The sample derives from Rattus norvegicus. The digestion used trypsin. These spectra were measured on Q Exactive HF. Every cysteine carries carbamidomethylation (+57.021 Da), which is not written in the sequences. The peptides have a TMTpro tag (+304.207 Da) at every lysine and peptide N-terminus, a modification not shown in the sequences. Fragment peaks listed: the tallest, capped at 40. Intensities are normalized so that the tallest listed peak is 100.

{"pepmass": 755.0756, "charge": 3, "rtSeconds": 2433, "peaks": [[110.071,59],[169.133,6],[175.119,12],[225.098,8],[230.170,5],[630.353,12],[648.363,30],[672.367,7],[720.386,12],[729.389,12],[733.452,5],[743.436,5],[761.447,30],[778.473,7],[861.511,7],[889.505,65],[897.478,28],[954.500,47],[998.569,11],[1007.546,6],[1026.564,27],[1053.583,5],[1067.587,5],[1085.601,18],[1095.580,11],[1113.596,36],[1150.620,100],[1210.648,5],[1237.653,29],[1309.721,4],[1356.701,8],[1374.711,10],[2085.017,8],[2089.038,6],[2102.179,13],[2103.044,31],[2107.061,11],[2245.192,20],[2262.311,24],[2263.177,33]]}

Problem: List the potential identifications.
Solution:
- GQGTLQHSPVGPAGPASIER | 0.99

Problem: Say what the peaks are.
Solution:
- 110.07: imm(H)
- 175.12: y1+
- 225.10: internal HS
- 630.35: b4-H2O+
- 648.36: b4+
- 672.37: y6+
- 729.39: y7+
- 733.45: a5+
- 743.44: b5-H2O+
- 761.45: b5+
- 861.51: a6+
- 889.51: b6+
- 897.48: y9+
- 954.50: y10+
- 998.57: a7+
- 1026.56: b7+
- 1085.60: a8+
- 1095.58: b8-H2O+
- 1113.60: b8+
- 1150.62: y12+
- 1210.65: b9+
- 1237.65: y13+
- 1309.72: b10+
- 1356.70: y14-H2O+
- 1374.71: y14+

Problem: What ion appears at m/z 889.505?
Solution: Ion: b6+. m/z: 889.505. Corresponds to the first 6 residues (GQGTLQ), charge 1+.

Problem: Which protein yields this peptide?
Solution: Cleavage stimulation factor subunit 2 (Cstf2, A0A8J8XR33), residues 295 to 314.

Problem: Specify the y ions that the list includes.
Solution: y1, y6, y7, y9, y10, y12, y13 and y14.